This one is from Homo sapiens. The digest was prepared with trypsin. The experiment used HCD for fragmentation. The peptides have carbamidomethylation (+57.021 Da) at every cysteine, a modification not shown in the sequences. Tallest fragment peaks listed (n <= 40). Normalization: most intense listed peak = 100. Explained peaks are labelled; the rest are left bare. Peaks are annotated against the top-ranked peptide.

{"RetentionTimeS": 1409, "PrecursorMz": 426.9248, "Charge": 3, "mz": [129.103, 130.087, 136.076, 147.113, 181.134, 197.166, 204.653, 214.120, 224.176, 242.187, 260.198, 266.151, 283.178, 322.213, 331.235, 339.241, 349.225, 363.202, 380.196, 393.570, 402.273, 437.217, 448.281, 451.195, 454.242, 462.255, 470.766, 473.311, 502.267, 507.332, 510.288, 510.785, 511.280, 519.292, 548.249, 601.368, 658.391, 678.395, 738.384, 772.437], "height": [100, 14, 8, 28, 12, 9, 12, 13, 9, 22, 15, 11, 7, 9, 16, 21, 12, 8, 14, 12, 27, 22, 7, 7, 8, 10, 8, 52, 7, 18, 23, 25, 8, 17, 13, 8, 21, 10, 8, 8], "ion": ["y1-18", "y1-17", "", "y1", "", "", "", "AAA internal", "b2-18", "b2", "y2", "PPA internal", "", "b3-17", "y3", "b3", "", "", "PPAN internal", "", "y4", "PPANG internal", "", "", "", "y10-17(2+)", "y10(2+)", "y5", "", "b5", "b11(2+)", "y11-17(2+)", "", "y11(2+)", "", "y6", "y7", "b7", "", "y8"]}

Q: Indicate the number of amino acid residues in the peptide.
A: The peptide has 13 residues.

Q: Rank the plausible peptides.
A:
- KIPPANGQAAAIK 0.99